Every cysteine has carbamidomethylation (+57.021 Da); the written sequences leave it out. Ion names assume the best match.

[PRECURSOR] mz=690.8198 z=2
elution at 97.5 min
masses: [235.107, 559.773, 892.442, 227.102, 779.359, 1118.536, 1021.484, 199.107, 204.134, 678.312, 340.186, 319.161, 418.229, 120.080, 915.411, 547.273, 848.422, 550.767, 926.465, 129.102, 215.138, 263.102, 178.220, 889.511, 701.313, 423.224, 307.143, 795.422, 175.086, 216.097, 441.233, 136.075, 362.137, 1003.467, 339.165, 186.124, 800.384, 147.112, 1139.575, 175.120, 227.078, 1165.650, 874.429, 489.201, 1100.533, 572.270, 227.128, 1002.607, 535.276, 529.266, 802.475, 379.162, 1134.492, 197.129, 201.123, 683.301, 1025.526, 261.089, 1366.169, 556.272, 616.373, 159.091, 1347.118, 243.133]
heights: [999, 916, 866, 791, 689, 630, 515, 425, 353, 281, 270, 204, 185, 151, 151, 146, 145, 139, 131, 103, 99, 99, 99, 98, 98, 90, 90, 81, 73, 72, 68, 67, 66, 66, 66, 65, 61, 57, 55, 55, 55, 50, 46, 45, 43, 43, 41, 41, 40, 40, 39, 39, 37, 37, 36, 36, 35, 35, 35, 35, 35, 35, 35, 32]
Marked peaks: [(120.080, "imm. F"), (129.102, "y1-H2O"), (147.112, "y1"), (186.124, "y2-H2O"), (197.129, "LT-H2O internal"), (199.107, "PE-CO internal"), (204.134, "y2"), (215.138, "LT internal"), (227.102, "PE internal"), (235.107, "a2"), (243.133, "EL internal"), (261.089, "ME internal"), (263.102, "b2"), (319.161, "y3"), (340.186, "PEL internal"), (362.137, "TME internal"), (418.229, "y4"), (441.233, "PELT internal"), (489.201, "b4"), (529.266, "y5-H2O"), (547.273, "y5"), (550.767, "y10-H2O²⁺"), (559.773, "y10²⁺"), (572.270, "PELTM internal"), (678.312, "y6"), (701.313, "PELTME internal"), (779.359, "y7"), (874.429, "y8-H2O"), (892.442, "y8"), (1003.467, "y9-H2O"), (1021.484, "y9"), (1100.533, "y10-H2O"), (1118.536, "y10")]
Proposed peptide: DFPELTMEVDGK
How sure: 0.99
Modified residues: none | Matched intensity: 81% | Backbone bonds with an ion: 10 of 11 | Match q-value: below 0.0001 | Measured neutral mass: 1379.625 Da | Stretches of unproven order: D1-F2

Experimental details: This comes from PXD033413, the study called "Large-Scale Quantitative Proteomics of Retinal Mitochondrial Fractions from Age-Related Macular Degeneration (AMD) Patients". The sample was sourced from Homo sapiens. Sample conditions: material: retinal pigment epithelium, organelle-enriched fraction; clinical group: early AMD (Minnesota Grading System stage 2). enzyme=trypsin. MS/MS acquired on Orbitrap Fusion Lumos.